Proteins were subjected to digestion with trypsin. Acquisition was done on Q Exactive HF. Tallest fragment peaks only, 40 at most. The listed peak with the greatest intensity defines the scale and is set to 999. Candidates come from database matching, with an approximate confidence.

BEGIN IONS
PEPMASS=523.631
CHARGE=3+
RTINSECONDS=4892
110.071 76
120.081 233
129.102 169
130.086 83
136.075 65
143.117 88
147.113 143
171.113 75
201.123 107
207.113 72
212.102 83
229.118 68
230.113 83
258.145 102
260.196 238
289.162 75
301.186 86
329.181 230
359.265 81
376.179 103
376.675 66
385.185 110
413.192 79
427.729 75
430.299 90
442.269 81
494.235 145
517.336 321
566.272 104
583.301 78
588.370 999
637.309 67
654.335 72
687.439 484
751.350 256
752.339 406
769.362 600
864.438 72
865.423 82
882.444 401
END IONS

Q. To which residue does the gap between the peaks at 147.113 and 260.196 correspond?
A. Delta = 113.083; match: leucine or isoleucine (L/I) (residue mass 113.084).

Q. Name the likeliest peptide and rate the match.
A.
1. QFHGLADIVASAVLK (confidence 0.99)

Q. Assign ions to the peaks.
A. 588.370 is y6, 769.362 is b7, 687.439 is y7, 752.339 is b7-NH3, 882.444 is b8, 517.336 is y5, 751.350 is b7-H2O, 260.196 is y2, 120.081 is imm(F), 329.181 is VASA internal, 129.102 is y1-H2O, 147.113 is y1, 385.185 is b7(2+), 201.123 is DI-CO internal, 566.272 is b5-NH3, 376.179 is b7-H2O(2+), 258.145 is VAS internal, 430.299 is y4, 143.117 is GL-CO internal, 130.086 is y1-NH3, 230.113 is ASA internal, 212.102 is ASA-H2O internal, 865.423 is b8-NH3, 359.265 is y3, 413.192 is b3, 583.301 is b5, 110.071 is imm(H), 171.113 is GL internal, 654.335 is b6, 864.438 is b8-H2O, 229.118 is DI internal, 637.309 is b6-NH3, 376.675 is b7-NH3(2+)